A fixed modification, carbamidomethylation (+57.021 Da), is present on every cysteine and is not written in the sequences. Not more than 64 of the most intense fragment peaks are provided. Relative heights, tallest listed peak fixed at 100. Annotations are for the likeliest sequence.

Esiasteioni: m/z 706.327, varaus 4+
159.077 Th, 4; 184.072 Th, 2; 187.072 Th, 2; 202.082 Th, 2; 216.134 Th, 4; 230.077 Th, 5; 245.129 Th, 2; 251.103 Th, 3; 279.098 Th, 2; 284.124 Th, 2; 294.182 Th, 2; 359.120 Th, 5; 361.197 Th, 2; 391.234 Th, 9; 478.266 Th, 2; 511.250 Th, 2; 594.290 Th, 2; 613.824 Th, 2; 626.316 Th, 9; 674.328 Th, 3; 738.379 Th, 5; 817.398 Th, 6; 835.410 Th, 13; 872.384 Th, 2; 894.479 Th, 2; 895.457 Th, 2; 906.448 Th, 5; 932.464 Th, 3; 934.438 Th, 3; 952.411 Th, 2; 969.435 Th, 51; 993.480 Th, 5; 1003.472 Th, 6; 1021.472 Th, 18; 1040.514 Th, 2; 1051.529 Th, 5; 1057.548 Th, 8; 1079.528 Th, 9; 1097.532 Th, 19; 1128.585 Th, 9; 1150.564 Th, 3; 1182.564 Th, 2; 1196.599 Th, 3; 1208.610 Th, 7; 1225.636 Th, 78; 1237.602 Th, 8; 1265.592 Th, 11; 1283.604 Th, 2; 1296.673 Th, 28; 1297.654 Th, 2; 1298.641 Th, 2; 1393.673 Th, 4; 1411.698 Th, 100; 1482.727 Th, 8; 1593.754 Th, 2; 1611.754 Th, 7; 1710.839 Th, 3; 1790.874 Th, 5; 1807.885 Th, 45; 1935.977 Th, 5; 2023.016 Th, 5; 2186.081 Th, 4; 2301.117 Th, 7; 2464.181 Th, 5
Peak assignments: 361.197 = y2 +WR | 626.316 = y4 +QH | 872.384 = y6 +MD | 969.435 = y7 +P | 1097.532 = y8 +K | 1196.599 = y9 +V | 1297.654 = y10 +T | 1482.727 = y12 +GQ | 1710.839 = y14 +VE | 1807.885 = y15 +P | 1935.977 = y16 +K | 2023.016 = y17 +S | 2186.081 = y18 +Y | 2301.117 = y19 +D | 2464.181 = y20 +Y | 230.077 = b2 +ND | 359.120 = b3 +E | 952.411 = y7-NH3 | 1079.528 = y8-H2O | 1593.754 = y13-H2O | 1790.874 = y15-NH3 | 202.082 = a2 | 511.250 = int(PVEGQ)
Peptide: NDEYDYSKPVEGQTVKPMDQHWR (99%)
Mods: none
Molecular formula: C123H180N34O41S
Calculated monoisotopic mass: 2821.2766 Da
Share of listed intensity explained: 34%
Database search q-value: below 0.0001

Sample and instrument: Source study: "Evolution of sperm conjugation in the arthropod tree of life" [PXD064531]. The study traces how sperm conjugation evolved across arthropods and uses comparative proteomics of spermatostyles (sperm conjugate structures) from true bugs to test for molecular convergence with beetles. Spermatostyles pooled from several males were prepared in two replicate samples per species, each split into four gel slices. Sample details: organism: Cuerna striata; material: spermatostyles (pooled from several males); extract: SDS-PAGE gel slice, in-gel tryptic digest; fraction: gel slice 2. The proteins underwent trypsin digestion. Instrument used: Orbitrap Fusion Lumos.